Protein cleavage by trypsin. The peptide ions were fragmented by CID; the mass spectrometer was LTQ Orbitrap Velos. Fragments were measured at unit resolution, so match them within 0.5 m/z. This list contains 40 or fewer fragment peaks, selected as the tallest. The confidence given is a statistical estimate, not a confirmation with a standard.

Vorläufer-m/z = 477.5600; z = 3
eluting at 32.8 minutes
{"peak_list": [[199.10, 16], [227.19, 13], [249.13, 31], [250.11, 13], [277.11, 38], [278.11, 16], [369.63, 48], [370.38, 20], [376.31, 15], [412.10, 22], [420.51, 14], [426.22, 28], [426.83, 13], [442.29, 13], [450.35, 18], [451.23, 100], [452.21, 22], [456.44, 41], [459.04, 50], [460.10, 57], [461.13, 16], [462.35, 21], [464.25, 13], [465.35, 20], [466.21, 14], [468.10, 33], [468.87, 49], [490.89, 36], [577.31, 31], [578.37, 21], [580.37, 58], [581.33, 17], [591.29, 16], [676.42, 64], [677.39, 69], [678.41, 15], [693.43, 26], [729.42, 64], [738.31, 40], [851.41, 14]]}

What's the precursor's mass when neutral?
Applying (m/z − 1.00728) × 3 yields 1429.658 Da.

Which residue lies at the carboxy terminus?
That is arginine (R).

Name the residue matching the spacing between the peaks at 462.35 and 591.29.
The separation is 128.94, consistent with glutamate (E) at residue mass 129.04.

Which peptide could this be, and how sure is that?
KSM[Oxidation]VEM[Oxidation]LEFER (high, 99%)

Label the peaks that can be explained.
| m/z | ion |
|---|---|
| 451.23 | y3 |
| 580.37 | y4 |
| 369.63 | b6(2+) |
| 738.31 | b6 |
| 490.89 | b8(2+) |
| 426.22 | b7(2+) |
| 693.43 | y5 |
| 452.21 | y3 13C |
| 462.35 | b4 |
| 581.33 | y4 13C |
| 199.10 | b2-NH3 |
| 591.29 | b5 |
| 851.41 | b7 |

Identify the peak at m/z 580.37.
m/z 580.37 is labelled y4, which refers to the last 4 residues (EFER), charge 1+.

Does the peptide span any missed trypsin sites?
No cut occurred after K1, so the count is 1.

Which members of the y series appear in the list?
y3, y4 and y5.